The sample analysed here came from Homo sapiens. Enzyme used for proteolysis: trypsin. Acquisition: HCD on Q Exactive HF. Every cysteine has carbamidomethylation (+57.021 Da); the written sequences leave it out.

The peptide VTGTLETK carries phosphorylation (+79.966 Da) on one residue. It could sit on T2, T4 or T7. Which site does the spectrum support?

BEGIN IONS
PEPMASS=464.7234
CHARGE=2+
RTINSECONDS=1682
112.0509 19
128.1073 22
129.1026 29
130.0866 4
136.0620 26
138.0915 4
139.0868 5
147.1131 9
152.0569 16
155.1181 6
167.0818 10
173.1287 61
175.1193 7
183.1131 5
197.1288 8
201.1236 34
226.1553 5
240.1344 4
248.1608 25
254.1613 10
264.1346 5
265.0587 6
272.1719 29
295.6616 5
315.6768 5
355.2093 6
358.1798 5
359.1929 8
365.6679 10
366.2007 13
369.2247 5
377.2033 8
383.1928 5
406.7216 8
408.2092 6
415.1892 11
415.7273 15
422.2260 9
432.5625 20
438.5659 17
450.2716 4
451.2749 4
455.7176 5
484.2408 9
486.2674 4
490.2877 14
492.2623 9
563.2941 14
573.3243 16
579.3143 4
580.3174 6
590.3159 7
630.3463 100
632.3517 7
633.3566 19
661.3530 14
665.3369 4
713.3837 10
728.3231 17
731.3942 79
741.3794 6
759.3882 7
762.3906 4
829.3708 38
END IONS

With the modification at T4, the peptide reads VTGT[Phospho]LETK. ion(s): b2 at 201.1236 and y6 at 728.3231 | fits: T4 | does not fit: T2. The signal assigned to y2 at 248.1608, y3 at 377.2033 and y4 at 490.2877 is compatible with T4 and not with T7.

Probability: 99%
Explained peaks: 129.1026 -> y1-18; 130.0866 -> y1-17; 147.1131 -> y1; 173.1287 -> a2; 183.1131 -> b2-18; 201.1236 -> b2; 240.1344 -> b3-18; 248.1608 -> y2; 315.6768 -> y6-98(2+); 359.1929 -> y3-18; 366.2007 -> y7-98(2+); 377.2033 -> y3; 415.1892 -> y7(2+); 455.7176 -> precursor-18(2+); 490.2877 -> y4; 573.3243 -> y5-98; 630.3463 -> y6-98; 728.3231 -> y6; 731.3942 -> y7-98; 829.3708 -> y7